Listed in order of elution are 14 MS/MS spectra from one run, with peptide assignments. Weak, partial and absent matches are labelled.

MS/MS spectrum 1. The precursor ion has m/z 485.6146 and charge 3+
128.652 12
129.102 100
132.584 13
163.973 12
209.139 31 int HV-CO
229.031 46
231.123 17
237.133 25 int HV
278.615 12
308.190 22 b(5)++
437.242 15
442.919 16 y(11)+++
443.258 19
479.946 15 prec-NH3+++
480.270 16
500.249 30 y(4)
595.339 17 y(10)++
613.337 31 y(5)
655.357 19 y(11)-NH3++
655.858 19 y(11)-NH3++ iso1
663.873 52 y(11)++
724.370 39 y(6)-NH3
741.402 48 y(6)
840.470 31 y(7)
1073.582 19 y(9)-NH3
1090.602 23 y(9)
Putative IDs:
1. KHVLHVQLNRPN (prob. 99%)

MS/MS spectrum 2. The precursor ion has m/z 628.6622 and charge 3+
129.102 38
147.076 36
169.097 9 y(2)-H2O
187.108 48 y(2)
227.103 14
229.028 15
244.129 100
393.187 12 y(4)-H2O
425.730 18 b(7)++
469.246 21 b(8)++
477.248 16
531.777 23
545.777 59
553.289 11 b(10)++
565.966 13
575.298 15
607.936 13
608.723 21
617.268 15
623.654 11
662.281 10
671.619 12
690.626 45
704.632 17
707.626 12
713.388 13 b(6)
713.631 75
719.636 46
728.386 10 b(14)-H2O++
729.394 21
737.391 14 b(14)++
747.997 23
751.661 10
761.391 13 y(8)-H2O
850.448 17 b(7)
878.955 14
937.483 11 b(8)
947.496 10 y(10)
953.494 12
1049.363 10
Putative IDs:
1. KSQQQLHSPALSPAHSPA (prob. 90%)

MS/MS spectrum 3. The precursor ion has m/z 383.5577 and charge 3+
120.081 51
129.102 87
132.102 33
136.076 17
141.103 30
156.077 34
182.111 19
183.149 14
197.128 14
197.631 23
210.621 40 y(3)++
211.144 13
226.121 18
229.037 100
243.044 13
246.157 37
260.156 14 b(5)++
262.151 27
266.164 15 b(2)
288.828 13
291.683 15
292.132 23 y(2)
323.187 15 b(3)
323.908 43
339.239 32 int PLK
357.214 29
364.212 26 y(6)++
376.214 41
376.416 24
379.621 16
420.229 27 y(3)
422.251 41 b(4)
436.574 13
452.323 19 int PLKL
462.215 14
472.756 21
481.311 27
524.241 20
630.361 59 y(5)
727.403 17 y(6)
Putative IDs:
1. KHGVPPLKLC[+57.0215] (prob. 99%)

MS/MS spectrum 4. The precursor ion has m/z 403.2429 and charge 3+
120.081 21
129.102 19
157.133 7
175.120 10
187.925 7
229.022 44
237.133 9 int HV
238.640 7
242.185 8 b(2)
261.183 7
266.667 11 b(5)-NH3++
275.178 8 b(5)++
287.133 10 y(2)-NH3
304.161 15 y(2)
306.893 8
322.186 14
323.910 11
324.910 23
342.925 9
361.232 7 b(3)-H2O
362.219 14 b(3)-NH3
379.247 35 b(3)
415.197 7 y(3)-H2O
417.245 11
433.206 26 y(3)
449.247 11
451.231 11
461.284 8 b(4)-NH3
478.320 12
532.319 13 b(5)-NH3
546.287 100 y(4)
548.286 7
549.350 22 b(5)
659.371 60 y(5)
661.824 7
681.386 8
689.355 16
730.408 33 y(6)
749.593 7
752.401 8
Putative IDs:
1. KLHVAILERE (prob. 99%)

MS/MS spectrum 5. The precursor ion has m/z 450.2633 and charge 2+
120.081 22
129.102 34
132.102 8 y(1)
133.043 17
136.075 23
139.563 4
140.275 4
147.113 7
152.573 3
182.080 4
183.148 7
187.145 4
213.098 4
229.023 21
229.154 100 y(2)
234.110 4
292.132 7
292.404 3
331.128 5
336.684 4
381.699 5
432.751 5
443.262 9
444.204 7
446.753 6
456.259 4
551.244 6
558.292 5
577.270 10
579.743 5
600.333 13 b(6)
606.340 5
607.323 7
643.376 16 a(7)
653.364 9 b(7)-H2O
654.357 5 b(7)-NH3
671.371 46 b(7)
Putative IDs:
1. KVLDSGAPI (prob. 90%)

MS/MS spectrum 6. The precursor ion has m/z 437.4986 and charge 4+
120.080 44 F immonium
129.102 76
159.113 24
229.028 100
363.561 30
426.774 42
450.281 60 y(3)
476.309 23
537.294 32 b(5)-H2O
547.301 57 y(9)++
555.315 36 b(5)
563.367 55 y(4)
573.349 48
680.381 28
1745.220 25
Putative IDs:
1. KEPISVSSEQVLKFR (prob. 90%)

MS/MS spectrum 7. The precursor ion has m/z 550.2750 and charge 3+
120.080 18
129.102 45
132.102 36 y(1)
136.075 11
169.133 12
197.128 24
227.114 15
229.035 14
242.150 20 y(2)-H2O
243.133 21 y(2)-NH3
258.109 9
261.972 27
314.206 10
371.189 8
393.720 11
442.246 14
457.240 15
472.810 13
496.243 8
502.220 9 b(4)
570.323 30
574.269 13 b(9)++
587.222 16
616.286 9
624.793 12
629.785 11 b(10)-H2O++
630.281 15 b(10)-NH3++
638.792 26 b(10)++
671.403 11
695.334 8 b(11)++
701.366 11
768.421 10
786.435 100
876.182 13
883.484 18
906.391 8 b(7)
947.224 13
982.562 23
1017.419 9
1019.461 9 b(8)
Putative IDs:
1. KDEEKM[+15.9949]ELQEIQL (prob. 50%)
2. KDEEKM[+15.9949]EIQEIQL (prob. 50%)
The I/L forms fit the peaks equally well.

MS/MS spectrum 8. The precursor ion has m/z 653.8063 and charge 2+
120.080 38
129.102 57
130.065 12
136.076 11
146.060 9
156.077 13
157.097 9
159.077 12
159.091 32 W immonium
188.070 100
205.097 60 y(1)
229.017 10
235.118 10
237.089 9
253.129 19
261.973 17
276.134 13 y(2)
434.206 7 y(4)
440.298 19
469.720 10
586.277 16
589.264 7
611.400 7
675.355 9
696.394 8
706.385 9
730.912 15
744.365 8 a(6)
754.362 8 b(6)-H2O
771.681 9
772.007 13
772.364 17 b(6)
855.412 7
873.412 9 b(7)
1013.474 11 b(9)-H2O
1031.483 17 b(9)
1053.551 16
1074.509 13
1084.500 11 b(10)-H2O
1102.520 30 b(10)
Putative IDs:
1. KAQEEWTTGAW (prob. 99%)

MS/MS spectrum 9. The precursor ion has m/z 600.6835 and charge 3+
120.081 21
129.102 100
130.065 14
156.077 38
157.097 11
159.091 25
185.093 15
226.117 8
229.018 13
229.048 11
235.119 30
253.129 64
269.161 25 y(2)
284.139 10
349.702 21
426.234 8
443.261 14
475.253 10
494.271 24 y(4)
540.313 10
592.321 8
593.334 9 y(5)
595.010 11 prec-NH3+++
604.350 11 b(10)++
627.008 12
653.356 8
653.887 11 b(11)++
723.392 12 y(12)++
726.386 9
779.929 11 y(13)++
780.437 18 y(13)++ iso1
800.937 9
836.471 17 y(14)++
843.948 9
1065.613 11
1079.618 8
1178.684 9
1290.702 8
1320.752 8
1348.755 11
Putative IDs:
1. KLLERLPEVEVPQHL (prob. 90%)

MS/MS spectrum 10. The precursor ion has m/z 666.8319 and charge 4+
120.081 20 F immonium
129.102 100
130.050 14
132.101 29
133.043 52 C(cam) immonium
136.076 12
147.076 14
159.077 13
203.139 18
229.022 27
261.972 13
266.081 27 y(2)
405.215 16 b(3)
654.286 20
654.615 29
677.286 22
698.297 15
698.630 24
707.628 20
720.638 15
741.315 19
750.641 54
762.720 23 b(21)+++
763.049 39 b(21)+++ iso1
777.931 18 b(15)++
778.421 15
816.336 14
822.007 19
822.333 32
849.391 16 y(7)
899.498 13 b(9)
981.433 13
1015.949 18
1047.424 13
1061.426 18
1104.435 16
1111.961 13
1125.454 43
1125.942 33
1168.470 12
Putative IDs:
1. KEFPGLAGVKIAEVDC[+57.0215]TAERNIC[+57.0215]S (prob. 90%)

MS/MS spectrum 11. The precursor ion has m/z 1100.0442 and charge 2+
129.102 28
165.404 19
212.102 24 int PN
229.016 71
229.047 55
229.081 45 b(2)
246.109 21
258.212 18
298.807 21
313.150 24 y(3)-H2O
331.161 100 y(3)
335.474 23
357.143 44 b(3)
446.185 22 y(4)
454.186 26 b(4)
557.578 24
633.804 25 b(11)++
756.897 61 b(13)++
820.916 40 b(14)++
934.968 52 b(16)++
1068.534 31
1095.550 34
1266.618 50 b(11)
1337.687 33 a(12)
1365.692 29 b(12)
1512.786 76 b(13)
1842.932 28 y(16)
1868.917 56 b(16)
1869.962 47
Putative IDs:
1. [+42.0106]-GEQPIFSTRAHVFQIDPNT (prob. 99%)

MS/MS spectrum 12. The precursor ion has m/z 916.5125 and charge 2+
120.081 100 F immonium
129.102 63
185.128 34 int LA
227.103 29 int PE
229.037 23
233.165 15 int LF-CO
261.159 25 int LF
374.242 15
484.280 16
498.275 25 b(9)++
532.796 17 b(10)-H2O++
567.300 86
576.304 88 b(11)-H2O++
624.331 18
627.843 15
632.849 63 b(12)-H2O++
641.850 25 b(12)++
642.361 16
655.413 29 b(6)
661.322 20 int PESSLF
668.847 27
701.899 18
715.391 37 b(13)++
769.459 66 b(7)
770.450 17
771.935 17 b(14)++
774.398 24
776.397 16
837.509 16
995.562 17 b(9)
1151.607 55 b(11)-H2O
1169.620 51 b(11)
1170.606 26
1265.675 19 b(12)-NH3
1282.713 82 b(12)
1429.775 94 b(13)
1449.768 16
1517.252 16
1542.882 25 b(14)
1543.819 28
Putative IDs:
1. KTLAQLNPESSLFIIAS (prob. 90%)

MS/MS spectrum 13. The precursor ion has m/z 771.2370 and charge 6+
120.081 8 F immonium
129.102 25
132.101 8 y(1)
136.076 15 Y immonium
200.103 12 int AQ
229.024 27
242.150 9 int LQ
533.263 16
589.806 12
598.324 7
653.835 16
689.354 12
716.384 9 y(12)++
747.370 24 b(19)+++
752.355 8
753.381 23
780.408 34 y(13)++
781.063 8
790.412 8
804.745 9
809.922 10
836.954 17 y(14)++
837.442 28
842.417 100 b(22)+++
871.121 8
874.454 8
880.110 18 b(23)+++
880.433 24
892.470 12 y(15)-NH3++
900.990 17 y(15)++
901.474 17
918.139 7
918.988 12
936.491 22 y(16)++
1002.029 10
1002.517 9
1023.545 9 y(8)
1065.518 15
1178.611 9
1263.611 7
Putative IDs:
1. KVQSLQDEVAFLRSNHEEEVADLLAQIQASHITVERKDYL (prob. 90%)

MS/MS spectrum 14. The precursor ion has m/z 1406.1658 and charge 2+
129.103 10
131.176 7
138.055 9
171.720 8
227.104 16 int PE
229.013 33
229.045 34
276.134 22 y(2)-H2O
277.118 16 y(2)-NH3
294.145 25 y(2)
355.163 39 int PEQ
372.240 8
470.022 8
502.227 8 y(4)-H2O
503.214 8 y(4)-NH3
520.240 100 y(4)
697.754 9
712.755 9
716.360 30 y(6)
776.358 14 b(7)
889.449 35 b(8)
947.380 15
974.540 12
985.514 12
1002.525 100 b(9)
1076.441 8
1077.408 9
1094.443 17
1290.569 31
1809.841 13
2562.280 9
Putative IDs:
1. KSSEMNVLIPTEGGDFNEFPVPEQF (prob. 90%)

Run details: organism=Homo sapiens. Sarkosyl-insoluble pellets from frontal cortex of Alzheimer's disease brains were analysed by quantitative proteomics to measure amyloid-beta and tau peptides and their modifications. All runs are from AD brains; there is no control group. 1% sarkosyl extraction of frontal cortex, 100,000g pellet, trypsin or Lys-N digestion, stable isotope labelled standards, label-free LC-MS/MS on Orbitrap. Sample conditions: material: frontal cortex; clinical group: Alzheimer's disease. Digestion: Lys-N. These are HCD spectra acquired on Orbitrap Eclipse.